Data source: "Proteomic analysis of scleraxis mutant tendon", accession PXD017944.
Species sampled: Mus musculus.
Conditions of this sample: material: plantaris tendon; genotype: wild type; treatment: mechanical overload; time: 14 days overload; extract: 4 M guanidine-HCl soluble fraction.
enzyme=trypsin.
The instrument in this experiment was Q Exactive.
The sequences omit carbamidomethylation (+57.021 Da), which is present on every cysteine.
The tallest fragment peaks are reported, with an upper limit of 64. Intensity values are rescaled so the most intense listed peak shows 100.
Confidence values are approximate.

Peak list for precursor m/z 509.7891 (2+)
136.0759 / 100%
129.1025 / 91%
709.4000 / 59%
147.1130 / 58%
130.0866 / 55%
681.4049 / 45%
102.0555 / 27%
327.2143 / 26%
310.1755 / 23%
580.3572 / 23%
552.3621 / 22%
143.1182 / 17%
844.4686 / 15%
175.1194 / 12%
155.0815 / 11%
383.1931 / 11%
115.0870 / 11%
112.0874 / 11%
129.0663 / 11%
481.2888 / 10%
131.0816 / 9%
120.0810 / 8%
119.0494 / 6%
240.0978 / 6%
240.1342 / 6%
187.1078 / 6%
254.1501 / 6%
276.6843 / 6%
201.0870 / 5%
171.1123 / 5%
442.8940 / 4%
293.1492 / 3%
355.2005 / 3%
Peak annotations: y1 = 147.11 | y2 = 310.18 | b2 = 171.11 | b3 = 327.21 | b5 = 481.29 | b6 = 580.36 | b7 = 709.40 | b7++ = 355.20 | y1-H2O = 129.10 | y1-NH3 = 130.09 | y2-NH3 = 293.15 | a2 = 143.12 | a6 = 552.36 | a7 = 681.40 | internal PG = 155.08 | internal PGV = 254.15 | internal PGVE = 383.19 | imm. E = 102.06 | imm. R-NH3 = 112.09 | imm. Y = 136.08
Rank 1: GLRPGVEYK - almost certain
Modifications: none; Precursor error: +2.9 ppm; Intensity explained: 85%; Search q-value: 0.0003; Protein match: Tenascin-N (Tnn, Q80Z71); Neutral mass: 1017.564 Da; Residues whose order the peaks leave open: G1-L2, P4-G5